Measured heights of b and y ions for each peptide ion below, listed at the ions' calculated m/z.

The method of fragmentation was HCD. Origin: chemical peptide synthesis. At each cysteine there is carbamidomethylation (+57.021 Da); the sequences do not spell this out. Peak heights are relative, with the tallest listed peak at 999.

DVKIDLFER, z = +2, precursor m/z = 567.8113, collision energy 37
792.425 ... 999 (y6)
679.341 ... 869 (y5)
564.314 ... 579 (y4)
920.520 ... 340 (y7)
460.764 ... 260 (y7^2+)
175.119 ... 210 (y1)
451.230 ... 90 (y3)
456.282 ... 70 (b4)
215.103 ... 40 (b2)
304.162 ... 30 (y2)
510.298 ... 30 (y8^2+)
343.198 ... 20 (b3)
571.309 ... 20 (b5)

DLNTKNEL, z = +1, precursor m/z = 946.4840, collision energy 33
444.209 ... 999 (b4)
343.161 ... 749 (b3)
503.282 ... 749 (y4)
686.347 ... 739 (b6)
815.389 ... 699 (b7)
229.118 ... 579 (b2)
604.330 ... 470 (y5)
718.373 ... 210 (y6)
572.304 ... 200 (b5)
375.187 ... 100 (y3)

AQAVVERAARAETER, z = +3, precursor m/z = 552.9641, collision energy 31
175.119 ... 999 (y1)
741.887 ... 999 (b14^2+)
200.103 ... 500 (b2)

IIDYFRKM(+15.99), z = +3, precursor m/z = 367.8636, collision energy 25
494.750 ... 999 (y7^2+)
438.208 ... 979 (y6^2+)
380.694 ... 450 (y5^2+)
597.318 ... 250 (y4)
875.408 ... 200 (y6)
760.381 ... 170 (y5)
166.053 ... 70 (y1)
450.249 ... 60 (y3)
227.175 ... 50 (b2)
299.163 ... 40 (y4^2+)
294.148 ... 20 (y2)

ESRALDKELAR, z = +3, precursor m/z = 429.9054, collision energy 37
488.283 ... 999 (y4)
359.240 ... 899 (y3)
175.119 ... 629 (y1)
672.331 ... 569 (b6)
246.156 ... 410 (y2)
373.183 ... 220 (b3)
557.304 ... 180 (b5)
616.378 ... 180 (y5)
444.220 ... 170 (b4)
731.405 ... 100 (y6)
465.238 ... 70 (b8^2+)
579.833 ... 70 (y10^2+)
800.426 ... 60 (b7)
400.717 ... 30 (b7^2+)
308.692 ... 20 (y5^2+)
458.267 ... 20 (y8^2+)
536.317 ... 10 (y9^2+)
915.526 ... 10 (y8)

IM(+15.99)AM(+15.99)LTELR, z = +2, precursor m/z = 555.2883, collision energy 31
849.450 ... 999 (y7)
261.127 ... 420 (b2)
631.377 ... 300 (y5)
498.746 ... 240 (y8^2+)
778.413 ... 240 (y6)
518.293 ... 230 (y4)
288.203 ... 220 (y2)
332.164 ... 150 (b3)
996.485 ... 140 (y8)
175.119 ... 90 (y1)
417.246 ... 80 (y3)
479.199 ... 80 (b4)
425.229 ... 40 (y7^2+)
389.710 ... 30 (y6^2+)